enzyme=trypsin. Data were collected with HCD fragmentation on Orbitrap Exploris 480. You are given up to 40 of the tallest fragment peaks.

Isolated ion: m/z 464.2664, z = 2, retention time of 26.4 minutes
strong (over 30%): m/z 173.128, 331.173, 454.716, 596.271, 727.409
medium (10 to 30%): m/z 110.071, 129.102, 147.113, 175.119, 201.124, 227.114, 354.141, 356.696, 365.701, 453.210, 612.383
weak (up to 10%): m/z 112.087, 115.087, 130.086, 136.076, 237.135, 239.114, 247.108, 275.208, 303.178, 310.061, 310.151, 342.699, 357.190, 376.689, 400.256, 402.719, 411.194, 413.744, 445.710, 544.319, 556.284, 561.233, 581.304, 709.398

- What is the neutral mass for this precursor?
  Applying (m/z − 1.00728) × 2 yields 926.518 Da.

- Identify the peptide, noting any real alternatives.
  TVDTHVKK (secure, 99%)

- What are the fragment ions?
  110.07 = immonium H | 129.10 = y1-H2O | 130.09 = y1-NH3 | 147.11 = y1 | 173.13 = a2 | 201.12 = b2 | 275.21 = y2 | 354.14 = int. DTH | 413.74 = y7²⁺ | 453.21 = int. VDTH | 612.38 = y5 | 709.40 = y6-H2O | 727.41 = y6

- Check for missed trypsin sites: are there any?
  Count: 1. Location: after K7.

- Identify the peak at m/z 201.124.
  m/z 201.124, ion b2, the first 2 residues (TV), charge 1+.